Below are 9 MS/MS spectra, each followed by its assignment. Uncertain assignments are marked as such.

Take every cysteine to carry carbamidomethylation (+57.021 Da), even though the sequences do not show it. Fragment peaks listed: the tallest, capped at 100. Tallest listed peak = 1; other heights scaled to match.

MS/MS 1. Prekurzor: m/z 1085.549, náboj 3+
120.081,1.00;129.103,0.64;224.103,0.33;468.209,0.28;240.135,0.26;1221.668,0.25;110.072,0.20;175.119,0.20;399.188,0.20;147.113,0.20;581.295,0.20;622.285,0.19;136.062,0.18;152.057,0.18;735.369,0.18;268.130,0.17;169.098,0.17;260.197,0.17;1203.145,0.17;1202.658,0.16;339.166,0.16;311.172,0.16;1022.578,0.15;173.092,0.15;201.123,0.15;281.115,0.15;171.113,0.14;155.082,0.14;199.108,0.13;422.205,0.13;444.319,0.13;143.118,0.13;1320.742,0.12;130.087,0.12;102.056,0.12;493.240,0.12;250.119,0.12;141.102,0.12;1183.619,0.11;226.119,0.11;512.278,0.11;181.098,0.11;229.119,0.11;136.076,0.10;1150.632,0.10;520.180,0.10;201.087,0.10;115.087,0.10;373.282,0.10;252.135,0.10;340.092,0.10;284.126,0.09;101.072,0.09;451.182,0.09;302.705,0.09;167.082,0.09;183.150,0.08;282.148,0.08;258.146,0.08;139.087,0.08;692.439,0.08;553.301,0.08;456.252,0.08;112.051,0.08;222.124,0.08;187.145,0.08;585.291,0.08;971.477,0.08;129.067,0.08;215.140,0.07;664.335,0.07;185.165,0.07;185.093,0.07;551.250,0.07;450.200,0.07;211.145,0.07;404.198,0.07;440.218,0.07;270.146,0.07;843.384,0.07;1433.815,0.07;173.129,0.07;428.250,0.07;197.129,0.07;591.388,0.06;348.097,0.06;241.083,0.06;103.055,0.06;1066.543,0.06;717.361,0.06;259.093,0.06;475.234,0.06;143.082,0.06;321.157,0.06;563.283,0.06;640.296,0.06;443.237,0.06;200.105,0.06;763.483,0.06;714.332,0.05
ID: ATS[Phospho]PTAELPTTGVEEEKLVAQGMAATFALLK
Match probability: 0.90
Other contenders: none close
Modified residues: phosphorylation on S3; Matched intensity: 42%; Protein match: SART-1 protein (NCU11222, A7UW23); Measured neutral mass: 3253.625 Da; Residues the ladder does not order: A1-T2, P4-L8, P9-K17, G22-A24
Marked peaks:
y1+ 147.113
y2+ 260.197
y3+ 373.282
y3++ 187.145
y4+ 444.319
y5+ 591.388
y6+ 692.439
y7+ 763.483
y10+ 1022.578
y11+ 1150.632
y12+ 1221.668
y13+ 1320.742
y14+ 1433.815
y23++ 1202.658
b2+ 173.092
b3+ 340.092
y1-H2O+ 129.103
y1-NH3+ 130.087
b2-H2O+ 155.082
b4-H3PO4+ 339.166
b5-H3PO4+ 440.218
b5-H2O+ 520.180
b7-H3PO4+ 640.296
int. TGV-H2O 240.135
int. PTA-H2O 252.135
int. TGV 258.146
int. PTA 270.146
int. PTAE 399.188
int. PTTGVE 585.291
immonium Q 101.072
immonium E 102.056
immonium F 120.081

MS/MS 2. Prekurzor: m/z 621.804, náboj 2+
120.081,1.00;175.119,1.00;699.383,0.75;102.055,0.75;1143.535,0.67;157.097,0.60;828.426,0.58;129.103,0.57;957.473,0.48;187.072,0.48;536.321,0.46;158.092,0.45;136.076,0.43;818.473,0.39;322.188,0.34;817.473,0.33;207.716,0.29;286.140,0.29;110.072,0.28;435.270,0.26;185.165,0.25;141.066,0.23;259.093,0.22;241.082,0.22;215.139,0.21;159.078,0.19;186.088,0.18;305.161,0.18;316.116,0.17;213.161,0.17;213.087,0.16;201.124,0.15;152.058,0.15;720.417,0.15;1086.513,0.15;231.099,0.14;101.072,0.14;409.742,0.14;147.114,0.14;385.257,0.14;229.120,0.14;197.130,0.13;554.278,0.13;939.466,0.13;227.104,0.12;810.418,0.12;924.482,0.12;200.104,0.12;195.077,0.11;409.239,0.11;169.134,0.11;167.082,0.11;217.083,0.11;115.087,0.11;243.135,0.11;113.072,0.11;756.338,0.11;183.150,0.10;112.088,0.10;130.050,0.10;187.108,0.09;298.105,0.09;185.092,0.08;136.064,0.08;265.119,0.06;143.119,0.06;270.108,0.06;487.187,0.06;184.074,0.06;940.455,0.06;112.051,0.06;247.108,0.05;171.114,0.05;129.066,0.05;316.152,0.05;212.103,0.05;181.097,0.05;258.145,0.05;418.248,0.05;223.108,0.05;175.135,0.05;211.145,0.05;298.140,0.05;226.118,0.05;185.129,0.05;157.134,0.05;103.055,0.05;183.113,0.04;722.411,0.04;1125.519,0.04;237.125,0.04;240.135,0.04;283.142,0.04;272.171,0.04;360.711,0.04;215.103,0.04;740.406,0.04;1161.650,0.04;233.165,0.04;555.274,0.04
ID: VGEEEYTLFR
Match probability: 0.99
Other contenders: none close
Modified residues: none; Matched intensity: 63%; Protein match: Chaperonin (NCU04334, Q7RX42); Measured neutral mass: 1241.593 Da; Residues the ladder does not order: none
Marked peaks:
y1+ 175.119
y2+ 322.188
y3+ 435.270
y4+ 536.321
y5+ 699.383
y6+ 828.426
y7+ 957.473
y8+ 1086.513
y9+ 1143.535
b2+ 157.097
b3+ 286.140
y1-NH3+ 158.092
y2-NH3+ 305.161
y3-NH3+ 418.248
y6-H2O+ 810.418
y7-H2O+ 939.466
y9-H2O+ 1125.519
a2+ 129.103
a3+ 258.145
int. GE-CO 159.078
int. GE 187.072
int. TL-H2O 197.130
int. TL 215.139
int. EE-CO 231.099
int. YT-CO 237.125
int. EE-H2O 241.082
int. YT-H2O 247.108
int. EE 259.093
int. YT 265.119
int. GEE-H2O 298.105
int. GEE 316.116
immonium E 102.055
immonium R-NH3 112.088
immonium F 120.081
immonium Y 136.076

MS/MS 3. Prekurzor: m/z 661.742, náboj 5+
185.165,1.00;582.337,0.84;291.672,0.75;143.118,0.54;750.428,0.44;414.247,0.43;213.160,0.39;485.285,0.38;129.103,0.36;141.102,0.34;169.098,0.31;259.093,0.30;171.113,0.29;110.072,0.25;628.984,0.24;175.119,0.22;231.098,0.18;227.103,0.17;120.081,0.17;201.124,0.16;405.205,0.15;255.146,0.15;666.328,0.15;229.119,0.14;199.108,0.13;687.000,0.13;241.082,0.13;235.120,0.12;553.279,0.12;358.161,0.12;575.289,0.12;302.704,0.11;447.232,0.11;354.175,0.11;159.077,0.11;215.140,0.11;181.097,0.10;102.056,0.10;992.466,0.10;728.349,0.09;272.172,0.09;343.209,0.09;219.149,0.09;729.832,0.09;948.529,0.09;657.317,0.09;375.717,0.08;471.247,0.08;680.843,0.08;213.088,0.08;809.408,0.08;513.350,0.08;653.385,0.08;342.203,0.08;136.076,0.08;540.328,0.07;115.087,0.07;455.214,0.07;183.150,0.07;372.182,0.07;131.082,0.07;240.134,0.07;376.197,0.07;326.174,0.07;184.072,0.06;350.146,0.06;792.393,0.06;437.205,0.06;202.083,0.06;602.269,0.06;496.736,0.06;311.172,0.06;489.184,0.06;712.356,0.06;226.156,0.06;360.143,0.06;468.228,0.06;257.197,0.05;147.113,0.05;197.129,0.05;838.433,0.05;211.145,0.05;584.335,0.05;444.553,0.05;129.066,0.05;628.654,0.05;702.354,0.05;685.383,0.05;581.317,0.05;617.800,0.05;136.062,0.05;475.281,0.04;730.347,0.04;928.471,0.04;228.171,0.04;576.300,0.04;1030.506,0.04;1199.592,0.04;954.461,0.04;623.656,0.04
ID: IVEEITEEEVKKPEEPKAPT[Phospho]PTPAPAAAPR
Match probability: 0.85
Other contenders: IVEEIT[Phospho]EEEVKKPEEPKAPTPTPAPAAAPR (confidence 0.05)
The doubt is over which residue is modified.
Modified residues: phosphorylation on T20; Matched intensity: 41%; Protein match: NTF2 and RRM domain-containing protein (NCU07574, Q7S118); Measured neutral mass: 3303.674 Da; Residues the ladder does not order: I1-V2, E7-T20, P21-T22, P23-A24
Marked peaks, taking the likeliest candidate:
y1+ 175.119
y2+ 272.172
y3+ 343.209
y4+ 414.247
y5+ 485.285
y6+ 582.337
y6++ 291.672
y8+ 750.428
y8++ 375.717
y10+ 948.529
b2+ 213.160
b3+ 342.203
b4+ 471.247
b5+ 584.335
b6+ 685.383
y2-NH3+ 255.146
a2+ 185.165
int. APA 240.134
int. APAA 311.172
int. VEE 358.161
int. TEE 360.143
int. TEEE 489.184
immonium E 102.056

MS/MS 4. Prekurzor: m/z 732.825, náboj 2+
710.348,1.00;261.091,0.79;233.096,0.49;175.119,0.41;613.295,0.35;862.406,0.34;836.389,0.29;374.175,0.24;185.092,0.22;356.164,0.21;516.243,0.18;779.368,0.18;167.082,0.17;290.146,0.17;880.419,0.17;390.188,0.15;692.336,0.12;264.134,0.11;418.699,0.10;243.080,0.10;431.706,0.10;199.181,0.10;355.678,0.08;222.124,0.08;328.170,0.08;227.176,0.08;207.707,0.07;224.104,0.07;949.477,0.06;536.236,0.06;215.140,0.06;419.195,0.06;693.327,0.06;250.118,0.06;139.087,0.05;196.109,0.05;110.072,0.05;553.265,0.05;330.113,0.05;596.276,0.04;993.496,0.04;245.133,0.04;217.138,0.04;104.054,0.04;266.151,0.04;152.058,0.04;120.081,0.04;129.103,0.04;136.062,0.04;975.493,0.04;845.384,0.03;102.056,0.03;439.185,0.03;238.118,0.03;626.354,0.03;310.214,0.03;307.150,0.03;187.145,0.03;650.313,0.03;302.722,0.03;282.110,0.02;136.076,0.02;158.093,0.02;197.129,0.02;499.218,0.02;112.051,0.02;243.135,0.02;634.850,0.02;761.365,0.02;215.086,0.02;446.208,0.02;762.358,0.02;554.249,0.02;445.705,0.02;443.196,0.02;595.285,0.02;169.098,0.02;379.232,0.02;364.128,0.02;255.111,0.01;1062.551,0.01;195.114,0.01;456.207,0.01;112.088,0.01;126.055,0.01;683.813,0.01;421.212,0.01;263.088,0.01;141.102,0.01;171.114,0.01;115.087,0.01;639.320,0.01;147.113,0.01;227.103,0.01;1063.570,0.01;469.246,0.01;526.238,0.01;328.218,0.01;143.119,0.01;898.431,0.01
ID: EMLLTS[Phospho]PPPEDR
Match probability: 0.98
Other contenders: none close
Modified residues: phosphorylation on S6; Matched intensity: 64%; Protein match: E3 ubiquitin-protein ligase TOM1-like (B11B22.010, Q9P4Z1); Measured neutral mass: 1463.635 Da; Residues the ladder does not order: E1-M2, L4-S6, P9-E10
Marked peaks:
y1+ 175.119
y2+ 290.146
y4+ 516.243
y5+ 613.295
y6+ 710.348
y6++ 355.678
b2+ 261.091
b3+ 374.175
y1-NH3+ 158.093
y4-NH3+ 499.218
y5-H2O+ 595.285
y6-H2O+ 692.336
y6-NH3+ 693.327
y7-H3PO4+ 779.368
y7-H3PO4++ 390.188
y8-H3PO4+ 880.419
y9-H3PO4+ 993.496
b2-H2O+ 243.080
b3-H2O+ 356.164
b4-H2O+ 469.246
a1+ 102.056
a2+ 233.096
int. LT-CO 187.145
int. PP 195.114
int. LT-H2O 197.129
int. LL-CO 199.181
int. LT 215.140
int. ML-CO 217.138
int. PE 227.103
int. LL 227.176
int. ML 245.133
int. PPPE 421.212
int. PPED 439.185
int. PPPED 536.236
immonium M 104.054
immonium R-NH3 112.088

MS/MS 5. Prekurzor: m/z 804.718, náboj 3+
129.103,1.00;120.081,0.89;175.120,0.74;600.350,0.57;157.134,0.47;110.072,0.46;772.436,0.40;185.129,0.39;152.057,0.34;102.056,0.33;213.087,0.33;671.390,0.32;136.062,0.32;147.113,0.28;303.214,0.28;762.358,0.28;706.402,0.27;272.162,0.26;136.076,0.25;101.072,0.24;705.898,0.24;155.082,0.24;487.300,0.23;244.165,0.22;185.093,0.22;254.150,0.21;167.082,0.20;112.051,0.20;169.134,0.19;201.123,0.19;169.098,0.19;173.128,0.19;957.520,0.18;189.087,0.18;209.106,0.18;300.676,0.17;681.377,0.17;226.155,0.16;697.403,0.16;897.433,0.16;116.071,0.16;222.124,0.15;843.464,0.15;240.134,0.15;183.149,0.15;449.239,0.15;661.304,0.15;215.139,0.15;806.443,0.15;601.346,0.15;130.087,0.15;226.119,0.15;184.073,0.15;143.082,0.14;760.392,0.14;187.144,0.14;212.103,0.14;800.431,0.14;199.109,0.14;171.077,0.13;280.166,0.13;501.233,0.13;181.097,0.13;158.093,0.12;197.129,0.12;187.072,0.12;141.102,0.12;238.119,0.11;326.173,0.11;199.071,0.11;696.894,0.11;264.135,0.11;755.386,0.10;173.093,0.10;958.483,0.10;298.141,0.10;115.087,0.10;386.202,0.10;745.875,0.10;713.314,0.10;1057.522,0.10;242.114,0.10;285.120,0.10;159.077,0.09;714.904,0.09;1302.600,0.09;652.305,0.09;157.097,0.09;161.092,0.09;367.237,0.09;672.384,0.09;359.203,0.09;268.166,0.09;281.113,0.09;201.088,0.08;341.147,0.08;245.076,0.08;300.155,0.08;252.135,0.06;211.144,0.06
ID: ALSLAS[Phospho]TKGGSSDAENATAPAEKR
Match probability: 0.30
Other contenders: ALSLASTKGGSS[Phospho]DAENATAPAEKR (confidence 0.20); ALSLAST[Phospho]KGGSSDAENATAPAEKR (confidence 0.15); ALSLASTKGGS[Phospho]SDAENATAPAEKR (confidence 0.15)
The doubt is over which residue is modified.
Protein match: calcium/calmodulin-dependent protein kinase (camk-1, V5IQT6); Measured neutral mass: 2411.132 Da
Marked peaks, taking the likeliest candidate:
y1+ 175.120
y2+ 303.214
y5+ 600.350
y5++ 300.676
y6+ 671.390
y7+ 772.436
y8+ 843.464
y9+ 957.520
b2+ 185.129
b3+ 272.162
y1-NH3+ 158.093
b3-H2O+ 254.150
b4-H2O+ 367.237
a2+ 157.134
a3+ 244.165
int. APA 240.134
int. PAE 298.141
immonium E 102.056

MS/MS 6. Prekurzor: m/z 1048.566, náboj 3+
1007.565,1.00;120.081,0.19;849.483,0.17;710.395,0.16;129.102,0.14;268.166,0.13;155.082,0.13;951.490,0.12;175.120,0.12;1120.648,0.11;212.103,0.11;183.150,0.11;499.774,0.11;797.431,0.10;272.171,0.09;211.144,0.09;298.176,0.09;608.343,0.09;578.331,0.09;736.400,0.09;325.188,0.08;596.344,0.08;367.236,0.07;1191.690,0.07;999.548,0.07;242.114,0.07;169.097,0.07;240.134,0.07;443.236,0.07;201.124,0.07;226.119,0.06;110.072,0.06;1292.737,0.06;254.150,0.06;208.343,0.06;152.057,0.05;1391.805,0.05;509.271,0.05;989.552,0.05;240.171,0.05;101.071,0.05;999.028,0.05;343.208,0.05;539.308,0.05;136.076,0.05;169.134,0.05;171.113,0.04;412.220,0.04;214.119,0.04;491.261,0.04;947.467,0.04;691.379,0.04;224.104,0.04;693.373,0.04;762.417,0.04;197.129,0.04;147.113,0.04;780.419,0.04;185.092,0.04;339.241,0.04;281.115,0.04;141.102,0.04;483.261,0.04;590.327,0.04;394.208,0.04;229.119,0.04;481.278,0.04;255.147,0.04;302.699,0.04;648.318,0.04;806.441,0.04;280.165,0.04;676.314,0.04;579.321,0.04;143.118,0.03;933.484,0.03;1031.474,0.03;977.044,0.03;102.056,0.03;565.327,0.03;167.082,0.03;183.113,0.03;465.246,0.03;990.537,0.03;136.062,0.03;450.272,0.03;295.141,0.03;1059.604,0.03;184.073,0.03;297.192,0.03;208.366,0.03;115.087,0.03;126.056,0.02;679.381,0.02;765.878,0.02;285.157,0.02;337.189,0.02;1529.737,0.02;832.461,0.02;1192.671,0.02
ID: VATPNIS[Phospho]ALPLSPGSPGIVTAIPLSPAVGNPR
Match probability: 0.70
Other contenders: VAT[Phospho]PNISALPLSPGSPGIVTAIPLSPAVGNPR (confidence 0.15); VATPNISALPLS[Phospho]PGSPGIVTAIPLSPAVGNPR (confidence 0.10)
The doubt is over which residue is modified.
Protein match: Uncharacterized protein (NCU07192, Q1K5V2); Measured neutral mass: 3142.676 Da
Marked peaks, taking the likeliest candidate:
y1+ 175.120
y2+ 272.171
y4+ 443.236
y7+ 710.395
y8+ 797.431
y10+ 1007.565
y11+ 1120.648
y12+ 1191.690
y13+ 1292.737
y14+ 1391.805
b2+ 171.113
b5+ 483.261
b6+ 596.344
b9+ 947.467
y2-NH3+ 255.147
y7-NH3+ 693.373
y10-H2O+ 989.552
y10-NH3+ 990.537
b3-H2O+ 254.150
b5-H2O+ 465.246
b6-H2O+ 578.331
b6-NH3+ 579.321
b8-H3PO4+ 736.400
b9-H3PO4+ 849.483
a2+ 143.118
int. PA-CO 141.102
int. PG 155.082
int. SP-H2O 167.082
int. PA 169.097
int. LS-H2O 183.113
int. LP-CO 183.150
int. SP 185.092
int. LS 201.124
int. LP 211.144
int. PN 212.103
int. SPG-H2O 224.104
int. SPG 242.114
int. PGI 268.166
int. PLS-H2O 280.165
int. PLS 298.176
int. PNI 325.188
int. PGIV 367.236
int. PGSPGI 509.271

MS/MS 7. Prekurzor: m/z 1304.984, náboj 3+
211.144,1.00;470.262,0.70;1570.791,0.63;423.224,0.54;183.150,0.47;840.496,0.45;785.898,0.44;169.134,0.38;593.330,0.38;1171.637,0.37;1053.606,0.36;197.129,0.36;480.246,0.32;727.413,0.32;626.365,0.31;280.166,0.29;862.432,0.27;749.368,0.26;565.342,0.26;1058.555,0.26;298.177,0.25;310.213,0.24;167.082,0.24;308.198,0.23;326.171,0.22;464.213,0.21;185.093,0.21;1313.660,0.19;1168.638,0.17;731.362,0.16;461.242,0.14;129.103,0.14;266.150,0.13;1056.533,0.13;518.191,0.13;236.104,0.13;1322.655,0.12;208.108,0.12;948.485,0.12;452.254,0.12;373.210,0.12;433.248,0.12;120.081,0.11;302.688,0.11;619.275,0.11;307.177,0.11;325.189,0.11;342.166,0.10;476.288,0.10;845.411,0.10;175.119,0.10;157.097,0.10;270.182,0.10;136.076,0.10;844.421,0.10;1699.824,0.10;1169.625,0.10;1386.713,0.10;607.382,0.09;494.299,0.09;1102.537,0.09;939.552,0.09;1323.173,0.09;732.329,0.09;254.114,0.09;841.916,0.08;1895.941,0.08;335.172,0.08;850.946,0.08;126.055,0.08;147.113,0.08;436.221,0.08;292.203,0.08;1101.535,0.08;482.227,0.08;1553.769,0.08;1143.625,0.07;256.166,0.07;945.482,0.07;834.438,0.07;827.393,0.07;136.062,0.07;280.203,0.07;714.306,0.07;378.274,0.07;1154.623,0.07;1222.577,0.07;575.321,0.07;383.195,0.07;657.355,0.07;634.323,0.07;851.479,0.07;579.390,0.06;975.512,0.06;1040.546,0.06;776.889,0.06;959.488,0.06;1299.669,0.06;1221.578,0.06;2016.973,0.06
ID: IPVPSIYSSNLPPIDGISS[Phospho]PVEPSSMDNVLTRPPEK
Match probability: 0.75
Other contenders: IPVPSIYSSNLPPIDGIS[Phospho]SPVEPSSMDNVLTRPPEK (confidence 0.25)
The doubt is over which residue is modified.
Protein match: 6-phosphofructo-2-kinase/fructose-2, 6-bisphosphatase (NCU01178, V5IMV9); Measured neutral mass: 3911.930 Da
Marked peaks, taking the likeliest candidate:
y1+ 147.113
y3+ 373.210
y4+ 470.262
y5+ 626.365
y6+ 727.413
y7+ 840.496
y8+ 939.552
y9+ 1053.606
y10+ 1168.638
y11+ 1299.669
y12+ 1386.713
y14+ 1570.791
y14++ 785.898
y15+ 1699.824
y17+ 1895.941
y17++ 948.485
b2+ 211.144
b3+ 310.213
b5+ 494.299
b6+ 607.382
b10+ 1058.555
b11+ 1171.637
y1-H2O+ 129.103
y4-H2O+ 452.254
y14-NH3+ 1553.769
y14-H2O++ 776.889
y15-NH3++ 841.916
y25-H3PO4++ 1322.655
b3-H2O+ 292.203
b5-H2O+ 476.288
b10-H2O+ 1040.546
b11-NH3+ 1154.623
a2+ 183.150
a6+ 579.390
int. PS-CO 157.097
int. PS-H2O 167.082
int. PV-CO 169.134
int. PS 185.093
int. PV 197.129
int. PSI-H2O 280.166
int. PSI 298.177
int. LPP 308.198
int. NLP 325.189
int. PID 326.171
int. PIDG 383.195
int. PPID 423.224
int. PSIY 461.242
int. PPIDG 480.246
int. PSSMD 518.191
int. PPIDGI 593.330
immonium Y 136.076

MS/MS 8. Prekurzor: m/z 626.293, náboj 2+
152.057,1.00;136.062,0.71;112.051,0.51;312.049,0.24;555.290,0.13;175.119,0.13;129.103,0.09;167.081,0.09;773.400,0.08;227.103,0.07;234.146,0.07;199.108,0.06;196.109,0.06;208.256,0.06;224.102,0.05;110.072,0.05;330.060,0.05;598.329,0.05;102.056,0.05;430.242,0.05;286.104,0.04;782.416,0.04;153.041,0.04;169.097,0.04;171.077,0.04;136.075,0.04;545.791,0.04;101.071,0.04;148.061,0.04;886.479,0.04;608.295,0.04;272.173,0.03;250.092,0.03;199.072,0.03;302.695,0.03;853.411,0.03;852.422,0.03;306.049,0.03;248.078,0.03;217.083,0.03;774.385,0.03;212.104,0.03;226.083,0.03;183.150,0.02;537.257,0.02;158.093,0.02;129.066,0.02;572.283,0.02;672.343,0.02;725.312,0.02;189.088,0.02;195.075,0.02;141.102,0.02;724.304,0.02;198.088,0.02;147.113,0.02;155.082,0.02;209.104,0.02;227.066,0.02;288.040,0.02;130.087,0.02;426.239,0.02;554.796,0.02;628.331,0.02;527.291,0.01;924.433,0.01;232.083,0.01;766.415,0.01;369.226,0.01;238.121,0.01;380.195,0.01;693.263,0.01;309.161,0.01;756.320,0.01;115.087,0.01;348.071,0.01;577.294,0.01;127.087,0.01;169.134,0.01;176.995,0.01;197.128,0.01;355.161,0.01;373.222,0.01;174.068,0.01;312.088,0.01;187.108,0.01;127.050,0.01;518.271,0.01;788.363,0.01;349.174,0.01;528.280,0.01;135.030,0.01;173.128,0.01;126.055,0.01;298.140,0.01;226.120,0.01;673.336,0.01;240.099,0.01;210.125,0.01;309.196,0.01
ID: TS[Phospho]PLTNQGPTR
Match probability: 0.80
Other contenders: T[Phospho]SPLTNQGPTR (confidence 0.05)
The doubt is over which residue is modified.
Protein match: Hsp70-like protein (NCU00573, Q7SF77); Measured neutral mass: 1250.571 Da
Marked peaks, taking the likeliest candidate:
y1+ 175.119
y3+ 373.222
y4+ 430.242
y6+ 672.343
y7+ 773.400
y8+ 886.479
y1-NH3+ 158.093
b2-H3PO4+ 171.077
precursor-H3PO4++ 577.294
immonium Q 101.071

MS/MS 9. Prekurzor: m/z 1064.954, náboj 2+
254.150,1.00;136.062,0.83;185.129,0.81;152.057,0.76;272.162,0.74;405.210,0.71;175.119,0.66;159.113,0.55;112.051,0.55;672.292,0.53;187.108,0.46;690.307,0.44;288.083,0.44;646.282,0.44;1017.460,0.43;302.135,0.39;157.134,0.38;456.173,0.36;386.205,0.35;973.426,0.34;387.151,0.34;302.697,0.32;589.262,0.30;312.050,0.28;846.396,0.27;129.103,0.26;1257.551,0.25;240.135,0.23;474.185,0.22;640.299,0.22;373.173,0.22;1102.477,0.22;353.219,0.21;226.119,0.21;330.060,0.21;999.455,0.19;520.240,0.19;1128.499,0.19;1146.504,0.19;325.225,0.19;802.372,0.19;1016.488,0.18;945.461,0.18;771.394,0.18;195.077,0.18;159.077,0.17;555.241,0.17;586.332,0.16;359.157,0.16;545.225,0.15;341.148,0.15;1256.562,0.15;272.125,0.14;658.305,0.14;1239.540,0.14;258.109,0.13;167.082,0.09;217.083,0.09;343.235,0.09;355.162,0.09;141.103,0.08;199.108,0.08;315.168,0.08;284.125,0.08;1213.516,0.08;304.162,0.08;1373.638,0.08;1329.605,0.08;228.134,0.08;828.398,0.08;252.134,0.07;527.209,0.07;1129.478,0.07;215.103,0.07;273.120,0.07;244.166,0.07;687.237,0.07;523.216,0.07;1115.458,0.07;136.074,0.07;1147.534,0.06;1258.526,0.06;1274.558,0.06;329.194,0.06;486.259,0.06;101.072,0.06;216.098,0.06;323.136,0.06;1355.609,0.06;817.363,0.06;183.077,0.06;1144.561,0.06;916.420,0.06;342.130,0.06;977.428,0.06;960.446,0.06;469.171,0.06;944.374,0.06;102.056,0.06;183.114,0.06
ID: IASVDGDVQEGNGVTS[Phospho]DTER
Match probability: 0.98
Other contenders: none close
Modified residues: phosphorylation on S16; Matched intensity: 42%; Protein match: NF-X1 finger transcription factor (NCU03273, Q7SEF5); Measured neutral mass: 2127.893 Da; Residues the ladder does not order: I1-A2, V4-D5, G6-D7, V8-N12, G13-T15
Marked peaks:
y1+ 175.119
y2+ 304.162
y3+ 405.210
y4+ 520.240
y5+ 687.237
y8+ 944.374
b2+ 185.129
b3+ 272.162
b5+ 486.259
b7+ 658.305
y5-H3PO4+ 589.262
y6-H3PO4+ 690.307
y8-H3PO4+ 846.396
y9-H3PO4+ 960.446
y10-H3PO4+ 1017.460
y11-H3PO4+ 1146.504
y12-H3PO4+ 1274.558
y13-H3PO4+ 1373.638
b3-H2O+ 254.150
b4-H2O+ 353.219
b7-H2O+ 640.299
a2+ 157.134
a3+ 244.166
int. VDG 272.125
int. SVD-H2O 284.125
int. DGD 288.083
int. SVD 302.135
int. SVDG 359.157
int. ASVD 373.173
int. VDGD 387.151
immonium Q 101.072
immonium E 102.056

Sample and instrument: Sample from Neurospora crassa. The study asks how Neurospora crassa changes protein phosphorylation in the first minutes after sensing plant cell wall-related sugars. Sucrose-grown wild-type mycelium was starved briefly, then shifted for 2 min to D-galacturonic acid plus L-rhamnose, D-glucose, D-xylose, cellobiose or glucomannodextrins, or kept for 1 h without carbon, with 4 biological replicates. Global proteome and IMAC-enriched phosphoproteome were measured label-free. The enzyme used for digestion was trypsin. The measurements were made on Q Exactive.